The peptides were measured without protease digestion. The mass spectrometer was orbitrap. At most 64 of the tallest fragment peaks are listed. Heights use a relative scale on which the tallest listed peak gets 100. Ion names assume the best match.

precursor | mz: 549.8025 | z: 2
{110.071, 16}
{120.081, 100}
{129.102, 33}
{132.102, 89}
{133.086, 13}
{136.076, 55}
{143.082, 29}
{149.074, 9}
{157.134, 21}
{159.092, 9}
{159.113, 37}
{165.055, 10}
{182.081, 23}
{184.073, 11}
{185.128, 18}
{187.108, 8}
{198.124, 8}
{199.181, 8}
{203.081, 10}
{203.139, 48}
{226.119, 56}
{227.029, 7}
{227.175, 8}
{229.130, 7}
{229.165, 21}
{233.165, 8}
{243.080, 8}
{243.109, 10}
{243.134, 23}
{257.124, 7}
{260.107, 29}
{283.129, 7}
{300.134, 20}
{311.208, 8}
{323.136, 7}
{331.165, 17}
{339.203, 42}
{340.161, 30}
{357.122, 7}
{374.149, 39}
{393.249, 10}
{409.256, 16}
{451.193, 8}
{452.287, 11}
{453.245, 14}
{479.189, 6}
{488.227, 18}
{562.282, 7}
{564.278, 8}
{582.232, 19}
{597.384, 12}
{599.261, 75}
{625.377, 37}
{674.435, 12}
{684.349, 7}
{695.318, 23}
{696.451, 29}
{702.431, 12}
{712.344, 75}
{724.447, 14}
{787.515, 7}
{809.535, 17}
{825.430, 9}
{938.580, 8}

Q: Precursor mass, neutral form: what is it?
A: Neutral mass: 1097.590 Da; formula: (m/z − 1.00728) × 2.

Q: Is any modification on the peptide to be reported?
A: Nope.

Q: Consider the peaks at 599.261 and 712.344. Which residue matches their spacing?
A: The gap equals 113.083 and corresponds to leucine or isoleucine (L/I), which has a residue mass of 113.084.

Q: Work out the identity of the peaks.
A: 132.102 [y1], 203.139 [y2], 260.107 [b2], 374.149 [b3], 599.261 [b5], 712.344 [b6], 825.430 [b7], 185.128 [y2-H2O], 243.080 [b2-NH3], 357.122 [b3-NH3], 582.232 [b5-NH3], 695.318 [b6-NH3], 684.349 [a6], 339.203 [int(PQI)], 340.161 [int(QNP)], 452.287 [int(PQIL)], 453.245 [int(NPQI)]

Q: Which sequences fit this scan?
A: MQNPQILAAL, very strong, 99%

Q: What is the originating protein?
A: Nucleosome assembly protein 1-like 1 (NAP1L1, P55209), residues 43 to 52.